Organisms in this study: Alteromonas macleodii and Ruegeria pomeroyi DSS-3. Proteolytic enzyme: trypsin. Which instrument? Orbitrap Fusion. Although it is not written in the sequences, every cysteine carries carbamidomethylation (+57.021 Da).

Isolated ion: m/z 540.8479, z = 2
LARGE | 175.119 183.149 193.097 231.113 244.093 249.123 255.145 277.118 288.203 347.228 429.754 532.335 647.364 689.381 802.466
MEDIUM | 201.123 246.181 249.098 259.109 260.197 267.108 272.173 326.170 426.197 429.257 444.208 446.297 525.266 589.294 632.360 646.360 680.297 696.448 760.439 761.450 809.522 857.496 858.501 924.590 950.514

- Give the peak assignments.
  175.119 = y1 | 272.173 = y2 | 924.590 = y8 | 696.448 = b6 | 809.522 = b7 | 255.145 = y2-NH3 | 532.335 = parent-NH3++

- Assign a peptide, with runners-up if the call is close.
  1. RVEIVVIPR, 99%
Looks chimeric with: EFIGGEVTVK (2+), giving 246.181 = y2 | 277.118 = b2 | 347.228 = y3 | 446.297 = y4 | 632.360 = y6 | 689.381 = y7 | 802.466 = y8